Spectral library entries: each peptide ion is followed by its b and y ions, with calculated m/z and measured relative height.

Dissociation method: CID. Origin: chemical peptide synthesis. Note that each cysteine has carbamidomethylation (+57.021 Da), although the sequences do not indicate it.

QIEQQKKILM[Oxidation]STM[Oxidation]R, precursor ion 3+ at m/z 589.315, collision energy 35
175.119;21 y1|212.105;4 y3²⁺|242.150;36 b2|322.154;18 y2|329.138;11 y5²⁺
371.193;36 b3|378.206;13 b6²⁺|385.680;110 y6²⁺|423.202;38 y3|442.222;93 y7²⁺
442.253;93 b7²⁺|498.795;50 b8²⁺|499.251;41 b4|506.270;238 y8²⁺|510.234;216 y4
555.338;81 b9²⁺|570.317;255 y9²⁺|627.310;33 b5|628.855;27 b10²⁺|634.347;111 y10²⁺
657.269;309 y5|672.371;20 b11²⁺|698.376;225 y11²⁺|755.405;69 b6|762.897;1000 y12²⁺
770.354;290 y6|796.413;44 b13²⁺|819.439;123 y13²⁺|883.438;167 y7|883.500;167 b7
996.584;19 b8|1011.533;19 y8|1109.668;1 b9|1139.628;1 y9

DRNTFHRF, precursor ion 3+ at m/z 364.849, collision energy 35
166.086;21 y1|193.593;2 b3²⁺|230.127;261 y3²⁺|244.117;43 b4²⁺|272.135;46 b2
303.661;282 y4²⁺|317.651;16 b5²⁺|322.187;138 y2|354.185;49 y5²⁺|386.178;100 b3
386.180;100 b6²⁺|411.206;19 y6²⁺|459.246;1000 y3|464.231;44 b7²⁺|487.226;484 b4
489.257;23 y7²⁺|606.315;76 y4|634.294;61 b5|707.362;2 y5|771.353;3 b6
821.405;1 y6

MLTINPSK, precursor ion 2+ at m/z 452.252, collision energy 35
147.113;26 y1|223.124;2 y4²⁺|234.145;29 y2|245.132;312 b2|279.666;6 y5²⁺
330.190;23 y6²⁺|331.198;44 y3|346.180;58 b3|386.732;11 y7²⁺|445.241;57 y4
459.264;1 b4|558.325;113 y5|573.307;19 b5|659.372;1000 y6|670.359;60 b6
757.391;46 b7|772.456;111 y7

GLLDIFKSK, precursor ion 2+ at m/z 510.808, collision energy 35
147.113;4 y1|171.113;116 b2|234.145;134 y2|255.158;2 y4²⁺|284.197;92 b3
311.700;23 y5²⁺|362.240;90 y3|369.213;26 y6²⁺|399.224;244 b4|425.755;1000 y7²⁺
437.755;2 b8²⁺|482.297;151 y8²⁺|622.392;386 y5|659.376;61 b6|737.419;749 y6
787.471;22 b7|850.503;420 y7|874.503;59 b8|963.587;2 y8

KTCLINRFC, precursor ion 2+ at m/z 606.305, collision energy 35
179.048;57 y1|230.150;58 b2|252.136;4 b4²⁺|326.117;112 y2|355.176;30 y5²⁺
390.181;47 b3|411.718;7 y6²⁺|443.750;89 b7²⁺|482.218;155 y3|491.733;42 y7²⁺
503.265;222 b4|517.284;251 b8²⁺|542.257;74 y8²⁺|596.261;474 y4|616.349;100 b5
709.345;735 y5|730.392;36 b6|822.429;484 y6|886.493;112 b7|982.460;862 y7
1033.561;119 b8|1083.507;1000 y8

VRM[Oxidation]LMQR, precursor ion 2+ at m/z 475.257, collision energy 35
175.119;414 y1|256.177;348 b2|274.155;43 y4²⁺|303.178;201 y2|324.172;112 b5²⁺
347.672;56 y5²⁺|388.201;136 b6²⁺|403.212;79 b3|425.723;521 y6²⁺|434.218;11 y3
516.296;25 b4|647.337;415 b5|694.337;1000 y5|775.395;541 b6

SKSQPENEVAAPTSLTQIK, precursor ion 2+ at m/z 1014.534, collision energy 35
303.166;2 b3|388.255;12 y3|431.225;42 b4|489.303;80 y4|500.241;8 b9²⁺
515.301;3 y10²⁺|528.278;8 b5|564.835;3 y11²⁺|571.278;10 b11²⁺|602.387;14 y5
629.356;14 y12²⁺|657.320;36 b6|670.328;5 b13²⁺|686.378;9 y13²⁺|689.419;48 y6
770.386;23 b15²⁺|771.363;52 b7|790.467;26 y7|799.425;36 y15²⁺|820.910;24 b16²⁺
863.455;10 y16²⁺|884.939;42 b17²⁺|887.520;1000 y8|900.406;77 b8|941.481;68 b18²⁺
958.557;462 y9|971.018;24 y18²⁺|999.474;133 b9|1029.594;368 y10|1070.511;177 b10
1128.662;267 y11|1141.548;531 b11|1238.601;9 b12|1257.705;104 y12|1339.649;43 b13
1371.748;111 y13|1426.681;19 b14|1500.790;24 y14|1539.765;67 b15|1597.843;539 y15
1640.813;34 b16|1725.902;9 y16|1768.871;33 b17|1812.934;46 y17|1881.955;8 b18

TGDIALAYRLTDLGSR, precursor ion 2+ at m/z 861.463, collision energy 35
262.151;3 y2|274.103;12 b3|319.172;10 y3|387.187;7 b4|432.257;810 y4
458.225;23 b5|459.262;6 y8²⁺|481.259;1 b9²⁺|537.801;2 b10²⁺|540.793;10 y9²⁺
547.283;26 y5|571.309;14 b6|576.312;15 y10²⁺|588.325;4 b11²⁺|632.854;14 y11²⁺
642.346;13 b7|645.838;4 b12²⁺|648.331;25 y6|668.373;16 y12²⁺|702.380;11 b13²⁺
724.915;520 y13²⁺|761.415;61 y7|774.407;21 b15²⁺|782.428;59 y14²⁺|805.409;17 b8
810.939;19 y15²⁺|917.516;7 y8|961.510;34 b9|1074.594;14 b10|1080.580;14 y9
1151.617;9 y10|1175.642;20 b11|1264.701;4 y11|1290.669;1000 b12|1335.738;2 y12
1403.753;27 b13|1448.822;3 y13|1460.774;7 b14|1547.806;26 b15

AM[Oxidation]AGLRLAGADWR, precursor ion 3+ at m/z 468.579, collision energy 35
175.119;8 y1|181.103;1 y2²⁺|219.080;227 b2|238.616;4 y3²⁺|274.135;10 y4²⁺
290.117;107 b3|302.646;19 y5²⁺|308.665;38 b6²⁺|338.164;14 y6²⁺|347.138;14 b4
361.198;1000 y2|365.207;96 b7²⁺|394.706;11 y7²⁺|400.726;232 b8²⁺|429.237;54 b9²⁺
460.222;35 b5|472.757;15 y8²⁺|476.225;33 y3|529.299;42 y9²⁺|547.262;27 y4
557.809;429 y10²⁺|604.284;300 y5|615.308;2 b12²⁺|616.324;60 b6|666.846;69 y12²⁺
675.321;69 y6|729.408;28 b7|788.405;15 y7|800.445;47 b8|857.466;4 b9
928.503;1 b10|1043.530;1 b11

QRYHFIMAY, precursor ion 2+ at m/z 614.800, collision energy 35
182.081;21 y1|253.118;40 y2|285.167;12 b2|293.148;8 b4²⁺|366.682;74 b5²⁺
384.159;70 y3|391.189;1 y6²⁺|423.224;238 b6²⁺|448.230;15 b3|472.720;5 y7²⁺
488.745;516 b7²⁺|497.243;39 y4|524.263;1000 b8²⁺|585.289;98 b4|644.311;20 y5
732.358;85 b5|781.370;16 y6|845.442;223 b6|944.433;13 y7|976.482;41 b7
1047.519;24 b8|1100.535;3 y8

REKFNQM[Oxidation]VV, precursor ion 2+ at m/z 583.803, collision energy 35
217.155;57 y2|281.161;10 b4²⁺|286.151;125 b2|338.182;34 b5²⁺|364.190;44 y3
402.212;75 b6²⁺|414.246;160 b3|441.231;5 y7²⁺|475.729;392 b7²⁺|492.249;41 y4
505.752;20 y8²⁺|525.263;1000 b8²⁺|561.314;253 b4|606.292;36 y5|675.357;130 b5
753.360;40 y6|803.416;120 b6|881.455;35 y7|950.451;61 b7|1010.498;9 y8
1049.520;11 b8